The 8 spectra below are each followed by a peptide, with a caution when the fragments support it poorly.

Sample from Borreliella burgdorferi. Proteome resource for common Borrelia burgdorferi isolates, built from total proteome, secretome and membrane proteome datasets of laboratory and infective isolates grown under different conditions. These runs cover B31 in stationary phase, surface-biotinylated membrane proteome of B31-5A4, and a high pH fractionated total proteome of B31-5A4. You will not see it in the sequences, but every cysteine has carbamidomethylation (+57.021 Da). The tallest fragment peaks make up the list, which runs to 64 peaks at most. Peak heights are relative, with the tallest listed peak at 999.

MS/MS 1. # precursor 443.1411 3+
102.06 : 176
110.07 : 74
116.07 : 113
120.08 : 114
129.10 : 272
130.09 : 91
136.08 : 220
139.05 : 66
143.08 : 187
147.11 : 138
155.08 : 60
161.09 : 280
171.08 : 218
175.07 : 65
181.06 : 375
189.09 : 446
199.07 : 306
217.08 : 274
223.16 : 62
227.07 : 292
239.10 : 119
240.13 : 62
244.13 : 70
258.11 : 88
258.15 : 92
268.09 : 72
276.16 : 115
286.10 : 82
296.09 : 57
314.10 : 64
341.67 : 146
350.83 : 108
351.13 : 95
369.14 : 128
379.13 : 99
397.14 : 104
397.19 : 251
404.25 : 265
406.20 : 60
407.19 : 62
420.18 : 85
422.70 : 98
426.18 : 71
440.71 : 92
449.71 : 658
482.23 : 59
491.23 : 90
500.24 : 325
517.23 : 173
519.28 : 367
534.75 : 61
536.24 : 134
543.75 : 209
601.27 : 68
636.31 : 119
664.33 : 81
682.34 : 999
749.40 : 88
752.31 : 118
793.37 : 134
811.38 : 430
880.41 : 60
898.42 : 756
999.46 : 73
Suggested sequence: S[+79.9663]T[+79.9663]S[+79.9663]EYDKEK picked at isotope +1
Match confidence: 99%
Calculated monoisotopic mass: 1325.3867 Da | Cleavages seen: 6 of 8
What each peak is:
102.06 : 176 <imm(E)>
110.07 : 74 <n/a>
116.07 : 113 <n/a>
120.08 : 114 <n/a>
129.10 : 272 <y1-H2O>
130.09 : 91 <y1-NH3>
136.08 : 220 <imm(Y)>
139.05 : 66 <n/a>
143.08 : 187 <n/a>
147.11 : 138 <y1>
155.08 : 60 <n/a>
161.09 : 280 <n/a>
171.08 : 218 <n/a>
175.07 : 65 <n/a>
181.06 : 375 <n/a>
189.09 : 446 <n/a>
199.07 : 306 <n/a>
217.08 : 274 <n/a>
223.16 : 62 <n/a>
227.07 : 292 <n/a>
239.10 : 119 <n/a>
240.13 : 62 <n/a>
244.13 : 70 <n/a>
258.11 : 88 <n/a>
258.15 : 92 <y2-H2O>
268.09 : 72 <n/a>
276.16 : 115 <y2>
286.10 : 82 <n/a>
296.09 : 57 <n/a>
314.10 : 64 <n/a>
341.67 : 146 <y5²⁺>
350.83 : 108 <n/a>
351.13 : 95 <n/a>
369.14 : 128 <n/a>
379.13 : 99 <n/a>
397.14 : 104 <n/a>
397.19 : 251 <y6-H2O²⁺>
404.25 : 265 <y3>
406.20 : 60 <y6²⁺>
407.19 : 62 <internal YDK>
420.18 : 85 <n/a>
422.70 : 98 <n/a>
426.18 : 71 <n/a>
440.71 : 92 <y7-H3PO4²⁺>
449.71 : 658 <n/a>
482.23 : 59 <n/a>
491.23 : 90 <n/a>
500.24 : 325 <n/a>
517.23 : 173 <n/a>
519.28 : 367 <y4>
534.75 : 61 <n/a>
536.24 : 134 <internal EYDK>
543.75 : 209 <n/a>
601.27 : 68 <n/a>
636.31 : 119 <n/a>
664.33 : 81 <y5-H2O>
682.34 : 999 <y5>
749.40 : 88 <n/a>
752.31 : 118 <n/a>
793.37 : 134 <y6-H2O>
811.38 : 430 <y6>
880.41 : 60 <y7-H3PO4>
898.42 : 756 <n/a>
999.46 : 73 <n/a>

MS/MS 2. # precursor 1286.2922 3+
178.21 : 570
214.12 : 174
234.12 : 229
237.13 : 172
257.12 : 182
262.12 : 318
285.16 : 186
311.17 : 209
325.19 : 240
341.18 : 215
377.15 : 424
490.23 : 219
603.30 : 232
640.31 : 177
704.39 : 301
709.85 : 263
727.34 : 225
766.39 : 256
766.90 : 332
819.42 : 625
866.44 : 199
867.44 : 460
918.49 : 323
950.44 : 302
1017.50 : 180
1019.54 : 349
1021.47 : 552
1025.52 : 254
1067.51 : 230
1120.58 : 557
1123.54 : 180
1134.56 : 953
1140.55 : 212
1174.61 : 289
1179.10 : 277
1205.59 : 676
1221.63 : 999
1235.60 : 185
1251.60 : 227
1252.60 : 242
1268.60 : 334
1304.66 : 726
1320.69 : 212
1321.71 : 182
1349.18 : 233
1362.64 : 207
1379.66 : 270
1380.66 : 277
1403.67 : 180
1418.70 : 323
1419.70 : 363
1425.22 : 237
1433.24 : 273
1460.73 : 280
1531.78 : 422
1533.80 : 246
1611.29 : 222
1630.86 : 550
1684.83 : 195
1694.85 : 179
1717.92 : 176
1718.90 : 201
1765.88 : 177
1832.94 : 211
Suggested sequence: unidentified

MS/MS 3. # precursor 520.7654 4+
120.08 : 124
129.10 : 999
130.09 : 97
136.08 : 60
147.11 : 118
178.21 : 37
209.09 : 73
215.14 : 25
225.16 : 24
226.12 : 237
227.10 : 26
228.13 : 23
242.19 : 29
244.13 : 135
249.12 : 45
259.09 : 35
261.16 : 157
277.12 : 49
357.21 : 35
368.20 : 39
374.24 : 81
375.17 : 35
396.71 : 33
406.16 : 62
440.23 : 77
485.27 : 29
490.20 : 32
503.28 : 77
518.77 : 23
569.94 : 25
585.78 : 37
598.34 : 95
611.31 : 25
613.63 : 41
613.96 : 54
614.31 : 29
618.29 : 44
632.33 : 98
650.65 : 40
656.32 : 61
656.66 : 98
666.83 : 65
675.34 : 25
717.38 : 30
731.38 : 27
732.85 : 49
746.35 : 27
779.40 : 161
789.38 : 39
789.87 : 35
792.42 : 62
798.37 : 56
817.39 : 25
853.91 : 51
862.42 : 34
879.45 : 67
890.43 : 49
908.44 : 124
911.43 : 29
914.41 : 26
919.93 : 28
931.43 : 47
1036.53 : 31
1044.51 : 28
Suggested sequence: no reliable match

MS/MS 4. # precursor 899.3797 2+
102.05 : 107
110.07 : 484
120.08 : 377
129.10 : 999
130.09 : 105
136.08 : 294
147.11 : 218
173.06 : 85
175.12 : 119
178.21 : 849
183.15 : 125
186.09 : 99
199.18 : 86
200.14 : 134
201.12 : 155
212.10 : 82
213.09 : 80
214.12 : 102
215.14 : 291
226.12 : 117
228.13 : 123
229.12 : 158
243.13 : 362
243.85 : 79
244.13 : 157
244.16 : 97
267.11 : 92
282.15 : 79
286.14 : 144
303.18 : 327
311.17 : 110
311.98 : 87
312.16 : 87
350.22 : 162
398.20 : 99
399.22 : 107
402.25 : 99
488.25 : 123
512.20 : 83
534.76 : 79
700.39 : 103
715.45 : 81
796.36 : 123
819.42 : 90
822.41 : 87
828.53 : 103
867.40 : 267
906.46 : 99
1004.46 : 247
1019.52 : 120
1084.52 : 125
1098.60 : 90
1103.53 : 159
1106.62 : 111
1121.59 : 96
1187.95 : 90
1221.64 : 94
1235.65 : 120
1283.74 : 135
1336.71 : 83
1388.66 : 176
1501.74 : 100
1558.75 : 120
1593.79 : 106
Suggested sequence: [-17.0265]-QGLMTT[+79.9663]VHAYTNDQR
Match confidence: 55%
Also possible: [-17.0265]-QGLMT[+79.9663]TVHAYTNDQR, 45%
Localization is not certain.
What each peak is (first sequence):
102.05 : 107 <n/a>
110.07 : 484 <imm(H)>
120.08 : 377 <n/a>
129.10 : 999 <n/a>
130.09 : 105 <n/a>
136.08 : 294 <imm(Y)>
147.11 : 218 <n/a>
173.06 : 85 <n/a>
175.12 : 119 <y1>
178.21 : 849 <n/a>
183.15 : 125 <n/a>
186.09 : 99 <n/a>
199.18 : 86 <n/a>
200.14 : 134 <n/a>
201.12 : 155 <n/a>
212.10 : 82 <n/a>
213.09 : 80 <n/a>
214.12 : 102 <n/a>
215.14 : 291 <n/a>
226.12 : 117 <n/a>
228.13 : 123 <n/a>
229.12 : 158 <n/a>
243.13 : 362 <n/a>
243.85 : 79 <n/a>
244.13 : 157 <n/a>
244.16 : 97 <n/a>
267.11 : 92 <n/a>
282.15 : 79 <b3>
286.14 : 144 <n/a>
303.18 : 327 <y2>
311.17 : 110 <n/a>
311.98 : 87 <n/a>
312.16 : 87 <n/a>
350.22 : 162 <n/a>
398.20 : 99 <n/a>
399.22 : 107 <n/a>
402.25 : 99 <n/a>
488.25 : 123 <n/a>
512.20 : 83 <n/a>
534.76 : 79 <n/a>
700.39 : 103 <n/a>
715.45 : 81 <n/a>
796.36 : 123 <y6>
819.42 : 90 <n/a>
822.41 : 87 <n/a>
828.53 : 103 <n/a>
867.40 : 267 <y7>
906.46 : 99 <n/a>
1004.46 : 247 <y8>
1019.52 : 120 <n/a>
1084.52 : 125 <n/a>
1098.60 : 90 <n/a>
1103.53 : 159 <y9>
1106.62 : 111 <n/a>
1121.59 : 96 <n/a>
1187.95 : 90 <n/a>
1221.64 : 94 <n/a>
1235.65 : 120 <n/a>
1283.74 : 135 <n/a>
1336.71 : 83 <n/a>
1388.66 : 176 <n/a>
1501.74 : 100 <n/a>
1558.75 : 120 <n/a>
1593.79 : 106 <n/a>

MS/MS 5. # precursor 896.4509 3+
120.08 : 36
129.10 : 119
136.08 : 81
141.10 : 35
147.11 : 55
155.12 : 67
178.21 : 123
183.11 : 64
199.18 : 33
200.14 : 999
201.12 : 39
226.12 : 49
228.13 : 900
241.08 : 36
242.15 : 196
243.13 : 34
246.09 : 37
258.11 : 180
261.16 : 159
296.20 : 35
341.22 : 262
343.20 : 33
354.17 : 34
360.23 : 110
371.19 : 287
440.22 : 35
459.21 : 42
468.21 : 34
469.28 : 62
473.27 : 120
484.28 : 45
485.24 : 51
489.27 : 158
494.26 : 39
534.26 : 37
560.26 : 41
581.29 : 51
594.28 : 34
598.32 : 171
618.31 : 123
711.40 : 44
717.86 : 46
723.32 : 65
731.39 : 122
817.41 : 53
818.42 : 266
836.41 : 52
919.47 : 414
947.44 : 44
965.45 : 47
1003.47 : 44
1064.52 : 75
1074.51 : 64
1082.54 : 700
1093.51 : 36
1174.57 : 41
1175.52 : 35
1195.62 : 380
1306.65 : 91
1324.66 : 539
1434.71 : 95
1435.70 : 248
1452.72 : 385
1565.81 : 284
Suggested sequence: unidentified

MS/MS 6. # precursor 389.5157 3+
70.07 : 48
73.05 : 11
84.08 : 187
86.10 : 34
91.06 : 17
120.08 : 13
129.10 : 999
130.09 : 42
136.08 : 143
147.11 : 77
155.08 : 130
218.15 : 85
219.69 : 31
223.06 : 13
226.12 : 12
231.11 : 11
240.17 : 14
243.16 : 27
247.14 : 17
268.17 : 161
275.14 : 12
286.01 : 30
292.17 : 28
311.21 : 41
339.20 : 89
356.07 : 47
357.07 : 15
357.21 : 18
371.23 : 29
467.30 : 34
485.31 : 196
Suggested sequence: unidentified

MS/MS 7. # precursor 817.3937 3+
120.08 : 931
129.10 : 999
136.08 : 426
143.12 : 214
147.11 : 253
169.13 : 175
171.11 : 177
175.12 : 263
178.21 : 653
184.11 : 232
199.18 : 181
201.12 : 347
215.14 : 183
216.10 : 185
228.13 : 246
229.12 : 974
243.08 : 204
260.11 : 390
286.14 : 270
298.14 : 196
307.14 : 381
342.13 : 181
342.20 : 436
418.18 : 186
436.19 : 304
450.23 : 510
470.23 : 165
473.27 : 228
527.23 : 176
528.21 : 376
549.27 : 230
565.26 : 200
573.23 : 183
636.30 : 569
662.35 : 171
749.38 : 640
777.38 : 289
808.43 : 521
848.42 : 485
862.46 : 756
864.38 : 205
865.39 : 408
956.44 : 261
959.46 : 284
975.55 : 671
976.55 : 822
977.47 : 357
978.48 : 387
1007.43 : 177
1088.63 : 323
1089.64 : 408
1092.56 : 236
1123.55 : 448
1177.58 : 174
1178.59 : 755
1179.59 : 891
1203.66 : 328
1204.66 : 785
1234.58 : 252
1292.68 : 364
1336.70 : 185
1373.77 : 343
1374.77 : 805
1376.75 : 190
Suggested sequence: no peptide assigned

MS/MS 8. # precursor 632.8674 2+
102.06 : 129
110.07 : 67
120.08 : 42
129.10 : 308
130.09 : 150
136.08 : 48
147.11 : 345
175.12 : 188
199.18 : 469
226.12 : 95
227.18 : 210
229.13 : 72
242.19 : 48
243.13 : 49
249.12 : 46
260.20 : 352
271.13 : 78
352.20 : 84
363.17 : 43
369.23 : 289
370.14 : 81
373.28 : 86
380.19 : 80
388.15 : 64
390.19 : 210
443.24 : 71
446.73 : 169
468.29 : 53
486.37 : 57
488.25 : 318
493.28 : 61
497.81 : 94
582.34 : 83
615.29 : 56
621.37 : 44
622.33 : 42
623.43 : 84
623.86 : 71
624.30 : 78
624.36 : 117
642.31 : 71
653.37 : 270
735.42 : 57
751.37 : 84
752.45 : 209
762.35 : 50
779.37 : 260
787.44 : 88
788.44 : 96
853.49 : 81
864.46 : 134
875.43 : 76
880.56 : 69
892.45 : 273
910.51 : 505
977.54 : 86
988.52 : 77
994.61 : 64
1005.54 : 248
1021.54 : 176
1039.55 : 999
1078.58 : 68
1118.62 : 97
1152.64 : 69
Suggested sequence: IINGLTS[+79.9663]IILK
Match confidence: 55%
Also possible: IINGLT[+79.9663]SIILK, 40%
Localization is not certain.
What each peak is (first sequence):
102.06 : 129 <n/a>
110.07 : 67 <n/a>
120.08 : 42 <n/a>
129.10 : 308 <y1-H2O>
130.09 : 150 <y1-NH3>
136.08 : 48 <n/a>
147.11 : 345 <y1>
175.12 : 188 <n/a>
199.18 : 469 <a2>
226.12 : 95 <n/a>
227.18 : 210 <b2>
229.13 : 72 <n/a>
242.19 : 48 <y2-H2O>
243.13 : 49 <n/a>
249.12 : 46 <n/a>
260.20 : 352 <y2>
271.13 : 78 <n/a>
352.20 : 84 <n/a>
363.17 : 43 <n/a>
369.23 : 289 <n/a>
370.14 : 81 <n/a>
373.28 : 86 <y3>
380.19 : 80 <n/a>
388.15 : 64 <n/a>
390.19 : 210 <n/a>
443.24 : 71 <n/a>
446.73 : 169 <n/a>
468.29 : 53 <n/a>
486.37 : 57 <y4>
488.25 : 318 <n/a>
493.28 : 61 <n/a>
497.81 : 94 <n/a>
582.34 : 83 <n/a>
615.29 : 56 <n/a>
621.37 : 44 <n/a>
622.33 : 42 <n/a>
623.43 : 84 <n/a>
623.86 : 71 <precursor-H2O²⁺>
624.30 : 78 <n/a>
624.36 : 117 <precursor-NH3²⁺>
642.31 : 71 <n/a>
653.37 : 270 <n/a>
735.42 : 57 <n/a>
751.37 : 84 <a7>
752.45 : 209 <n/a>
762.35 : 50 <b7-NH3>
779.37 : 260 <b7>
787.44 : 88 <n/a>
788.44 : 96 <n/a>
853.49 : 81 <n/a>
864.46 : 134 <a8>
875.43 : 76 <b8-NH3>
880.56 : 69 <n/a>
892.45 : 273 <b8>
910.51 : 505 <n/a>
977.54 : 86 <a9>
988.52 : 77 <b9-NH3>
994.61 : 64 <n/a>
1005.54 : 248 <b9>
1021.54 : 176 <y9-NH3>
1039.55 : 999 <n/a>
1078.58 : 68 <n/a>
1118.62 : 97 <b10>
1152.64 : 69 <n/a>